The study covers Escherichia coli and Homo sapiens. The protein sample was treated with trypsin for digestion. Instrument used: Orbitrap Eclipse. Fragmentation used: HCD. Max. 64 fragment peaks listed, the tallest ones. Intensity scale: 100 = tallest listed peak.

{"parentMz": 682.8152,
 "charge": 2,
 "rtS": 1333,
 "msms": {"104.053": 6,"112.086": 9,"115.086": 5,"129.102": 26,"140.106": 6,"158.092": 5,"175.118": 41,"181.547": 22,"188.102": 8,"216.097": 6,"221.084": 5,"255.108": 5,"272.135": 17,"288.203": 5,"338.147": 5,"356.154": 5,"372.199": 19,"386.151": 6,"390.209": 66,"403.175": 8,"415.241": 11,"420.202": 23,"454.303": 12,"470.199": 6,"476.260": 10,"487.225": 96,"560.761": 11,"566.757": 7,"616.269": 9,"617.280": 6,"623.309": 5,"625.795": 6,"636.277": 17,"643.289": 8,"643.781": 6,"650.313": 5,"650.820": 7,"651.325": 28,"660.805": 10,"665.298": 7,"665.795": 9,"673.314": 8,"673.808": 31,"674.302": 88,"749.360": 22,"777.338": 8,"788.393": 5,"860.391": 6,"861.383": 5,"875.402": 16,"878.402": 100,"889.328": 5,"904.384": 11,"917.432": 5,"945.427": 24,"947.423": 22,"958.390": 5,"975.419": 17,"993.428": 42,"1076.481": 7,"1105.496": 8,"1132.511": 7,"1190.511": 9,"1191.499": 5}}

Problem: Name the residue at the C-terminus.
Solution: R, arginine.

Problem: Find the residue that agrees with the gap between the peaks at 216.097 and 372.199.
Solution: The gap equals 156.102 and corresponds to arginine (R), which has a residue mass of 156.101.

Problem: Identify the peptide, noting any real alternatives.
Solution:
1. NTRN[Deamidated]EISEMNR | 0.99

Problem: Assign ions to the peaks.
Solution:
104.053  M immonium
112.086  R-NH3 immonium
158.092  y1-NH3
175.118  y1
188.102  a2
216.097  b2
272.135  y2-NH3
372.199  b3
403.175  y3-NH3
420.202  y3
470.199  b4-NH3
487.225  b4
566.757  y9-NH3++
616.269  b5
617.280  y10-NH3++
625.795  y10++
636.277  y5
673.808  prec-H2O++
674.302  prec-NH3++
749.360  y6
860.391  y7-H2O
861.383  y7-NH3
878.402  y7
917.432  a8
945.427  b8
975.419  y8-H2O
993.428  y8
1132.511  y9-NH3
1190.511  b10

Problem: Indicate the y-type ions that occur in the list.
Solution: y1, y3, y5, y6, y7, y8 and y10.

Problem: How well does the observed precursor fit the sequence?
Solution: +0.6 ppm, based on a calculated m/z of 682.8148.

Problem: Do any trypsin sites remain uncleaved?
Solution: The sequence shows 1: after R3.

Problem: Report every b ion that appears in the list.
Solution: b2, b3, b4, b5, b8 and b10.